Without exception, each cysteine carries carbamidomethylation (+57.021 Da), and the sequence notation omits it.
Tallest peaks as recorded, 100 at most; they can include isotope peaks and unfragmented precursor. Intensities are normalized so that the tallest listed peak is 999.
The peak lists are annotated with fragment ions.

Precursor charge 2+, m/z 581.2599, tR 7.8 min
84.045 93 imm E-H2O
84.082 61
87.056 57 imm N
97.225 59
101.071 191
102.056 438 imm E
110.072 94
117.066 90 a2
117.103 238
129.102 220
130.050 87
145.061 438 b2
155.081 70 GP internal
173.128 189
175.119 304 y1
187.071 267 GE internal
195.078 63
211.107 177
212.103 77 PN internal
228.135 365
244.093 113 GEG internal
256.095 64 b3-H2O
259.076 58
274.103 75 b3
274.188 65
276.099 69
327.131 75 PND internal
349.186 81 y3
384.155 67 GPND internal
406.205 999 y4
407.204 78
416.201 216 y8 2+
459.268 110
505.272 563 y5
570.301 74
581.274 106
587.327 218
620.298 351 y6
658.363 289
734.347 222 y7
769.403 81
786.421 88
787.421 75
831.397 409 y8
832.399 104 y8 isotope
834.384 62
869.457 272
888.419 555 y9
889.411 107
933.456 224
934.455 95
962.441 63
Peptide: SGEGPNDVGSSR, probability 99%
Monoisotopic mass: 1160.5058 Da | Precursor mass error: -0.5 ppm | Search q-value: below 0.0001 | From protein: Oxidoreductase, aldo/keto reductase family (MXAN_7043, Q1CWR7) | Residues: 94-105 | Protein's organism: Myxococcus xanthus | Observed mass: 1160.505 Da | Stretches of unproven order: S1-G2
Looks chimeric with: VQM[+15.9949]QAQGQVR [z=2] - 228.14 = b2 | 274.19 = y2 | 459.27 = y4 | 587.33 = y5 | 658.36 = y6 | 786.42 = y7 | 933.46 = y8

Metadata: Origin (species): Myxococcus xanthus DK 1622. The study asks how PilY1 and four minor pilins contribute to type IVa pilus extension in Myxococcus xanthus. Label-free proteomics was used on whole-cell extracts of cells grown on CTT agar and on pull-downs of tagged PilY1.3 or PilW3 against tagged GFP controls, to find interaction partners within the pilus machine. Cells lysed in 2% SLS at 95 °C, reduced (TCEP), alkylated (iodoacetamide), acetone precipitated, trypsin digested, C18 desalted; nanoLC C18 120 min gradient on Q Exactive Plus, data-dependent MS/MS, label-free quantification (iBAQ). The protease used was trypsin.